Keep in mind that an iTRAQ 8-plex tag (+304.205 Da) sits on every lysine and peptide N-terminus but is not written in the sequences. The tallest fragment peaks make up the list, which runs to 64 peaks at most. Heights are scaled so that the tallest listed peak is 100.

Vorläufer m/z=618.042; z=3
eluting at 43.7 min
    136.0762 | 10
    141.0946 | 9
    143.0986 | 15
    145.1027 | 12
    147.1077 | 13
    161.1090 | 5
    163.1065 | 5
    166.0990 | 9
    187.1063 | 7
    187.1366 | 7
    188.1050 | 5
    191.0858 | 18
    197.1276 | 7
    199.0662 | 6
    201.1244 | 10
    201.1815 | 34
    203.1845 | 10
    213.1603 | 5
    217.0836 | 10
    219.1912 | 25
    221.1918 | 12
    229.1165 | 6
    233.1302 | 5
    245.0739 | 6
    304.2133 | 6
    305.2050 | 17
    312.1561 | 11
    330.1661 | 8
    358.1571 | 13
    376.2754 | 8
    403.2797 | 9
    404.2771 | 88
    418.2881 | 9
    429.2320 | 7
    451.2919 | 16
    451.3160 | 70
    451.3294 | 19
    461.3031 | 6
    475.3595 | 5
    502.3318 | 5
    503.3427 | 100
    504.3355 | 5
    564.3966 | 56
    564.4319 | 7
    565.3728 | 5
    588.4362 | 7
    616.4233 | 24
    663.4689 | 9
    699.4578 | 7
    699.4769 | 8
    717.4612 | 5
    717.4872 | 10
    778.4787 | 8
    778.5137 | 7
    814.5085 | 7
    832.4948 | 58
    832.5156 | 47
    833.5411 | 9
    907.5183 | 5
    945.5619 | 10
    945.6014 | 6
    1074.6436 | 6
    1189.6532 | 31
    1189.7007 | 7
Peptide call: VVLTDIEDVIK (confidence 0.99)
Formula: C70[13C]14H146N18[15N]2O25 | Bonds covered: 10 of 10 | Protein match: DNA polymerase II large subunit (polC, A0A097QS26) | Protein positions: 1021-1031 | Precursor neutral mass: 1851.104 Da
Matched peaks: b2 = 503.34; b1 = 404.28; y1 = 451.32; y2 = 564.40; b5 = 832.52; b8 = 1189.65; b3 = 616.42; internal DIE = 358.16; internal LTD-18 = 312.16; internal DI-28 = 201.12; b4 = 717.49; y3 = 663.47; internal LTD = 330.17; b4-18 = 699.48; b5-18 = 814.51; a3 = 588.44; internal VLTD = 429.23; internal DI = 229.12; b7 = 1074.64; internal ED = 245.07; b6 = 945.60; a2 = 475.36; internal VL = 213.16

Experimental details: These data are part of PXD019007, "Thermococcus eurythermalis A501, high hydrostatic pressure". Origin (species): Thermococcus eurythermalis. Experimental condition: strain: A501; material: cells; medium: Thermococcales rich medium; genome: CP008887-CP008888. The proteins underwent trypsin digestion. Source instrument: TripleTOF 5600.